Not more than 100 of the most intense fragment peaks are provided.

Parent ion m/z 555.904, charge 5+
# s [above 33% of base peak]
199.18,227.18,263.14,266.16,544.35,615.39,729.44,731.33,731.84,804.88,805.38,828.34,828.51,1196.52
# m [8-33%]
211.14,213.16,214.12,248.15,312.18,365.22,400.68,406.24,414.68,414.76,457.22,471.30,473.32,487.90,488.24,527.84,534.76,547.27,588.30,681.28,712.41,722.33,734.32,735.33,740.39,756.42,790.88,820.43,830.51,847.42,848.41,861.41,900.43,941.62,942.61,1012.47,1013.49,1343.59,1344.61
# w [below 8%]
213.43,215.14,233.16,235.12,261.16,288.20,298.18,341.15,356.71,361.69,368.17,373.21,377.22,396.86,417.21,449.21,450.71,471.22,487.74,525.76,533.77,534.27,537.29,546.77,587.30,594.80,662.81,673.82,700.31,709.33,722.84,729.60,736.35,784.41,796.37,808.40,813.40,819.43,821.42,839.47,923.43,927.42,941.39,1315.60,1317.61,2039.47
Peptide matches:
#1 HKPEFTPHVDTGDFIIIVNAAK[Carbamidomethyl]LR - 90%
Mods: carbamidomethylation on K22
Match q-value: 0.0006
Species: Cupriavidus metallidurans
Order not shown by the fragments: H1-K2, P3-H8, T11-G12, L23-R24
Peak identities: 288.20 [y2+]; 473.32 [y3+]; 544.35 [y4+]; 615.39 [y5+]; 729.44 [y6+]; 365.22 [y6++]; 828.51 [y7+]; 414.76 [y7++]; 471.30 [y8++]; 527.84 [y9++]; 266.16 [b2+]; 487.74 [b8++]; 537.29 [b9++]; 396.86 [b10+++]; 673.82 [b12++]; 731.33 [b13++]; 487.90 [b13+++]; 804.88 [b14++]; 861.41 [b15++]; 712.41 [y6-NH3+]; 356.71 [y6-NH3++]; 406.24 [y7-NH3++]; 248.15 [b2-H2O+]; 361.69 [b6-H2O++]; 722.33 [b13-H2O++]; 199.18 [int(II-CO)]; 213.16 [int(IV)]; 214.12 [int(VN)]; 227.18 [int(II)]; 233.16 [int(FI-CO)]; 235.12 [int(PH)]; 261.16 [int(FI)]; 449.21 [int(PHVD)]; 709.33 [int(PEFTPH)]; 805.38 [b14++ isotope]

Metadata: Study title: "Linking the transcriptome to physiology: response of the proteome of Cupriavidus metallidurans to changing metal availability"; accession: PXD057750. Sample species: Cupriavidus metallidurans CH34. Experimental condition: medium: Tris-buffered mineral salt medium with sodium gluconate. Enzyme: trypsin. Data were collected with HCD fragmentation on Orbitrap Exploris 480.